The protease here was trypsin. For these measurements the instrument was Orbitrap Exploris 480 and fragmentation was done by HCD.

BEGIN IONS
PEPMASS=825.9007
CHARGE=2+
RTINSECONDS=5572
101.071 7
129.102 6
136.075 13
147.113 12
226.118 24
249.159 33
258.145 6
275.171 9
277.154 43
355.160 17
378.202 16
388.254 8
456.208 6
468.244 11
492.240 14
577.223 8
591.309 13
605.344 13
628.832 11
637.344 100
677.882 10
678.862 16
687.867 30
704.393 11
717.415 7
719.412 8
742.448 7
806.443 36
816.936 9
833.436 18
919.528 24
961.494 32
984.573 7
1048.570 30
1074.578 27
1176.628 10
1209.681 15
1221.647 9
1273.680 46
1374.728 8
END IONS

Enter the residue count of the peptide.
Number of residues: 14.

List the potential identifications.
- ADENFLQEIVTTDR (99%)

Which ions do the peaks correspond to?
y4 (492.240) | y5 +V (591.309) | y6 +I (704.393) | y7 +E (833.436) | y8 +Q (961.494) | y9 +L (1074.578) | y10 +F (1221.647) | b5 (577.223) | Imm-Q (101.071)
Another precursor seems to contribute: LYTPQEISAM(ox)ILQK (2+), giving y1 (147.113) | y2 (275.171) | b2 (277.154) | b3 (378.202) | y3 (388.254) | y6 (719.412) | y7 (806.443) | y8 (919.528) | y9 (1048.570) | y10 (1176.628) | y11 (1273.680) | y12 (1374.728)